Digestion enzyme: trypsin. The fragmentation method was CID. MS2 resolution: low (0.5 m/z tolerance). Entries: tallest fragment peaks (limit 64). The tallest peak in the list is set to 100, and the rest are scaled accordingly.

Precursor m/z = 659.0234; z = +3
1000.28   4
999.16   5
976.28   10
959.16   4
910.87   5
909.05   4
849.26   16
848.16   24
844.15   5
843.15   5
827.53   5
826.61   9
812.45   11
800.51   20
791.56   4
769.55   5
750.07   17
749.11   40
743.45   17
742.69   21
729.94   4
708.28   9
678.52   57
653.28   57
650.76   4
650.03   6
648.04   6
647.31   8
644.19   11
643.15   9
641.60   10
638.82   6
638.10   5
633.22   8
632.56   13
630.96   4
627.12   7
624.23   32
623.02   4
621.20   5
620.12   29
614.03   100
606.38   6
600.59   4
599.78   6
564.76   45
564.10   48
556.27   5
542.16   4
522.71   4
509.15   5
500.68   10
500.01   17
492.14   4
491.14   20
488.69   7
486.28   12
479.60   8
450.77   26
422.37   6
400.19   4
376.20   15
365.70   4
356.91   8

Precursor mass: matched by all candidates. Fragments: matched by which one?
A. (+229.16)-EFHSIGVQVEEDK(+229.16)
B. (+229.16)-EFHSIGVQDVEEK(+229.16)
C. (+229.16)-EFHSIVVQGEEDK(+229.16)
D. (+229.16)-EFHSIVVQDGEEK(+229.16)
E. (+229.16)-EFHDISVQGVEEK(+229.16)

Pick A, (+229.16)-EFHSIGVQVEEDK(+229.16). b and y ions that find a matching peak: 21 for A, 15 for B, 14 for C, 8 for D and 5 for E.

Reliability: confident, 99%
Annotation: 376.20: y1; 450.77: b6^2; 479.60: y6-H2O^2; 488.69: y6^2; 491.14: y2; 492.14: y2 13C; 500.01: b7^2; 564.10: b8^2; 614.03: b9^2; 620.12: y3; 621.20: y3 13C; 643.15: b3; 678.52: b10^2; 742.69: b11^2; 749.11: y4; 750.07: y4 13C; 800.51: b12^2 or y12-NH3^2; 843.15: b5; 848.16: y5; 849.26: y5 13C; 976.28: y6